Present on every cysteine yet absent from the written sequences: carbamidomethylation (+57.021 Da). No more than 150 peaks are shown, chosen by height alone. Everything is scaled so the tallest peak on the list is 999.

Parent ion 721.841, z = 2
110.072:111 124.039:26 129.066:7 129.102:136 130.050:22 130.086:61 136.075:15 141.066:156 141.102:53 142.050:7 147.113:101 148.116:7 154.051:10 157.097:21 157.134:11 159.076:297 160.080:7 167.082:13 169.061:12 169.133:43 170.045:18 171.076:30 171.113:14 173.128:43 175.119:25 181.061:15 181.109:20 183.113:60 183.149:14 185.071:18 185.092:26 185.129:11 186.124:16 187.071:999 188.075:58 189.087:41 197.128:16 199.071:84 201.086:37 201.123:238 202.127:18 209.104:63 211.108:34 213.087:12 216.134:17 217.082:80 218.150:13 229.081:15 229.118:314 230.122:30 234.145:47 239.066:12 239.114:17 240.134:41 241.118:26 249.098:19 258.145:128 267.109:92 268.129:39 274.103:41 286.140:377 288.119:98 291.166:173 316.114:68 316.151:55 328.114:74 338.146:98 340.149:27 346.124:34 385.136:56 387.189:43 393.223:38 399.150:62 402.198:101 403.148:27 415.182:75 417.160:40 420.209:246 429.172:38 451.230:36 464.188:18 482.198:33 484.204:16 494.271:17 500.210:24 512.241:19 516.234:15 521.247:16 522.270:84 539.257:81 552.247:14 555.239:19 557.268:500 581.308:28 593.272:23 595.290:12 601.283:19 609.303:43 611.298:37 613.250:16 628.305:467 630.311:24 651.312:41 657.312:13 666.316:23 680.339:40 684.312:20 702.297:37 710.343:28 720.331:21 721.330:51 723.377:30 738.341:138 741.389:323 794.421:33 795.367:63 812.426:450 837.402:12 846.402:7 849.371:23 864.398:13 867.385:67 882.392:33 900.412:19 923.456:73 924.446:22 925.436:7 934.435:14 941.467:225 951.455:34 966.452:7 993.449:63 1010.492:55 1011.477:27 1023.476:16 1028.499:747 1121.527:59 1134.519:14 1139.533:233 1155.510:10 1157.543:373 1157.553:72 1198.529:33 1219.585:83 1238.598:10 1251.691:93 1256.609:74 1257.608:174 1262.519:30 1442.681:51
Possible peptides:
#1 GEVESEAIAHEGSK: 99%
Molecular formula: C59H95N17O25 | Explained intensity: 75% | Backbone bonds with an ion: 12 of 13 | Measured neutral mass: 1441.667 Da | Order not shown by the fragments: G1-E2
Peak annotations:
ion	m/z
b2	187.071
y10	1028.499
y5	557.268
y6	628.305
y8	812.426
b3	286.140
y11	1157.543
y7	741.389
int EV	229.118
a2	159.076
y4	420.209
int EV-CO	201.123
y11-H2O	1139.533
y9	941.467
y3	291.166
y1-H2O	129.102
a3	258.145
Imm-H	110.072
y1	147.113
y4-H2O	402.198
int AHE	338.146
int SEA	288.119
int HE	267.109
int ES-H2O	199.071
y5-H2O	539.257
int ES	217.082
b4	415.182
y12	1256.609
int ESE-H2O	328.114
y9-H2O	923.456
int AH	209.104
y1-NH3	130.086
b2 iso1	188.075
int VES	316.151
y10-H2O	1010.492
precursor	1442.681
y2	234.145
a4	387.189
int EGS	274.103
int ES-CO	189.087
int ESEA	417.160
b3-H2O	268.129
int AIAH	393.223
int EA	201.086
b7	702.297
int IAHE	451.230
int ESE	346.124
int EV-H2O	211.108
y8-H2O	794.421
int EV iso1	230.122
y10-NH3	1011.477
y9-NH3	924.446
int AH-CO	181.109
int HE-H2O	249.098
b10^2	512.241
int EV-CO iso1	202.127
y2-H2O	216.134
int HE-CO	239.114
b5-H2O	484.204
b6-H2O	613.250
b10	1023.476
b2-H2O	169.061
int AI	185.129
int AI-CO	157.134
y12-H2O	1238.598
a2 iso1	160.080
y1 iso1	148.116

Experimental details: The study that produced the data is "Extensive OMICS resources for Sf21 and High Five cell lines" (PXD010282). The study covers Spodoptera frugiperda and Trichoplusia ni. Experimental condition: strain: Sf21; material: cells; extract: tryptic peptides, high pH reversed-phase prefractionated; method: MaxQuant Andromeda peak list, HCD FTMS. Digestion enzyme: trypsin. The peak lists were processed by MaxQuant, which moves fragments of known charge to their 1+ m/z.